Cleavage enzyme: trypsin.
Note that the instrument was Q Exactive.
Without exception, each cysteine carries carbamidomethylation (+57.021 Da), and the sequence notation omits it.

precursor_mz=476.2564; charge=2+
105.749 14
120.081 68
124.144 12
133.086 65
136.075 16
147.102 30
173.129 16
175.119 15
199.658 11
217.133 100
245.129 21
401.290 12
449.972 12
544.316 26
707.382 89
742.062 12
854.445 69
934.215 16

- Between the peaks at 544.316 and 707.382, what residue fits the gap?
  The gap amounts to 163.066; the matching residue is tyrosine (Y) at residue mass 163.063.

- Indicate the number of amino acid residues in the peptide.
  It has 8 residues.

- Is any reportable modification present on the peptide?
  None.

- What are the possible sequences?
  #1 PFYGIQAR [very high]

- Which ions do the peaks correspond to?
  120.081 imm(F); 136.075 imm(Y); 175.119 y1; 217.133 a2; 245.129 b2; 544.316 y5; 707.382 y6; 854.445 y7

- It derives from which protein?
  Bacillaene polyketide synthase (baeR, A0A1S6KMC8), residues 2207 to 2214 (other genes whose proteins hold it: 4).

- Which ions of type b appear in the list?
  b2.

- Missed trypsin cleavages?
  None.